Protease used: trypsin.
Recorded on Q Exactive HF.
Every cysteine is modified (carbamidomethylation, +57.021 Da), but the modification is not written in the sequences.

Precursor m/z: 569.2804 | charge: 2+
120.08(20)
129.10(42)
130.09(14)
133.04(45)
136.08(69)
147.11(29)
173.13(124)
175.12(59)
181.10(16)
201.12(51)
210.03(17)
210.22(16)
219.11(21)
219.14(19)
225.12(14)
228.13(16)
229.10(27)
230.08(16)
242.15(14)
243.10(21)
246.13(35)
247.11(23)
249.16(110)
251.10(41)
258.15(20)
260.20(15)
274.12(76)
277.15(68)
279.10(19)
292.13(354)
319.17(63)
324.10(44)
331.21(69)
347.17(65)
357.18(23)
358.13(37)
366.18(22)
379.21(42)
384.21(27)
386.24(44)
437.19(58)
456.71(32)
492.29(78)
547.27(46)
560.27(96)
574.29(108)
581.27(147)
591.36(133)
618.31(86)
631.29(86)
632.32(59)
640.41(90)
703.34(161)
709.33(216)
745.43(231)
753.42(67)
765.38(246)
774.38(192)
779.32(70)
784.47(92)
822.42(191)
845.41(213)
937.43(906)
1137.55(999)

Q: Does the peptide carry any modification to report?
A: No, there is none to report.

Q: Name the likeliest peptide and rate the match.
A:
  SIDLQFDGSR (99%)

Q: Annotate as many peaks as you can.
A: immonium F = 120.08; a(2) = 173.13; y(1) = 175.12; b(2) = 201.12; y(3) = 319.17; int. DLQ = 357.18; precursor-18^2 = 560.27; y(5) = 581.27; y(6) = 709.33; y(7) = 822.42; y(8) = 937.43
Probably co-isolated: AVHALVPGLAAEQDGVR (3+), giving y(3) = 331.21; b(4) = 379.21; b(5) = 492.29; y(5) = 574.29; b(6) = 591.36; y(6) = 703.34; y(7) = 774.38; y(8) = 845.41